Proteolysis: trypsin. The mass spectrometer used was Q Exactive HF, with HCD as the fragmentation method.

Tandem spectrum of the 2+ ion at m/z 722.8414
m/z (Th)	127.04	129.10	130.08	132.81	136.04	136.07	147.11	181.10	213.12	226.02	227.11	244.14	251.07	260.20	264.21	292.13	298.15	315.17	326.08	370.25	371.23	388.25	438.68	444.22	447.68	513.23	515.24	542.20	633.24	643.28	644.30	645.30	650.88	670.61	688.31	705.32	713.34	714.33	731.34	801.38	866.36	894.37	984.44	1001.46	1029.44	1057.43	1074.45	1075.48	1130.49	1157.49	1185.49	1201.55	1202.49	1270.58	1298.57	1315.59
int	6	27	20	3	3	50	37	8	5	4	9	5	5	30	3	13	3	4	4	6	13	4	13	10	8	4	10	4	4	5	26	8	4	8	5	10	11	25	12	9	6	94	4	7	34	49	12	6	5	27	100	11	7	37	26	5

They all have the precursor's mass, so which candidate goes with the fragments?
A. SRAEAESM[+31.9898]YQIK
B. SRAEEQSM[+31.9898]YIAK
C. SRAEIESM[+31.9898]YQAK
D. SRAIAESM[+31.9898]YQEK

Choice A (SRAEAESM[+31.9898]YQIK). b and y ion matches: 17 for A, 8 for B, 8 for C and 6 for D.

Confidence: probable, 90%
Ion assignments:
147.11,y1
260.20,y2
388.25,y3
801.38,y6
1001.46,y8
1130.49,y9
1201.55,y10
244.14,b2
315.17,b3
444.22,b4
644.30,b6
731.34,b7
894.37,b8
447.68,b8++
1057.43,b9
1185.49,b10
1298.57,b11
129.10,y1-H2O
130.08,y1-NH3
370.25,y3-H2O
371.23,y3-NH3
984.44,y8-NH3
227.11,b2-NH3
298.15,b3-NH3
438.68,b8-H2O++
866.36,a8
1157.49,a10
1270.58,a11
714.33,parent-NH3++
251.07,SM[+31.9898] internal
292.13,YQ internal
136.07,Imm-Y